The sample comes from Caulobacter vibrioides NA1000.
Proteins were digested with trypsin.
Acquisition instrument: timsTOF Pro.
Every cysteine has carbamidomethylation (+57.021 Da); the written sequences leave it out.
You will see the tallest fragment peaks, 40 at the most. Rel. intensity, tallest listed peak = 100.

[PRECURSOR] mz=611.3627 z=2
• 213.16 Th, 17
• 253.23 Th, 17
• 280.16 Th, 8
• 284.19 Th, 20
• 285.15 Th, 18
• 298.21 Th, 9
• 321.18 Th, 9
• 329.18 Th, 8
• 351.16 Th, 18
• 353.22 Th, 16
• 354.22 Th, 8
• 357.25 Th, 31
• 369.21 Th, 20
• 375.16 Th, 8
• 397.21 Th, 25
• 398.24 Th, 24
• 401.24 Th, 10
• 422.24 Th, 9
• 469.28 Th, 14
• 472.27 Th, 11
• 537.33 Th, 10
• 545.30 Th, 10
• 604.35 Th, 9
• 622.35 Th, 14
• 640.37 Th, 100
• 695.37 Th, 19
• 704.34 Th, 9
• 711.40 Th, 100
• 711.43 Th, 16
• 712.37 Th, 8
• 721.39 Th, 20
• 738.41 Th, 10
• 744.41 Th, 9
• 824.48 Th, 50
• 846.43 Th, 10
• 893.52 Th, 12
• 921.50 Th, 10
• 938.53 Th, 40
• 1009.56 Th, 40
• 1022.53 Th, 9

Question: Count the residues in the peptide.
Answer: Residue count: 12.

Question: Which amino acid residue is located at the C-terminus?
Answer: The residue is lysine (K).

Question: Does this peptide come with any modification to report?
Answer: Nope.

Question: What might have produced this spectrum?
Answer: IVANLAPADLPK
Confidence: 0.99

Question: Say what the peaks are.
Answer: y7 = 711.40 | y6 = 640.37 | y8 = 824.48 | y9 = 938.53 | y10 = 1009.56 | y3 = 357.25 | b4 = 398.24 | b3 = 284.19 | int(VAN) = 285.15 | b2 = 213.16 | int(LAPA) = 353.22 | y6-H2O = 622.35 | y4 = 472.27 | y9-NH3 = 921.50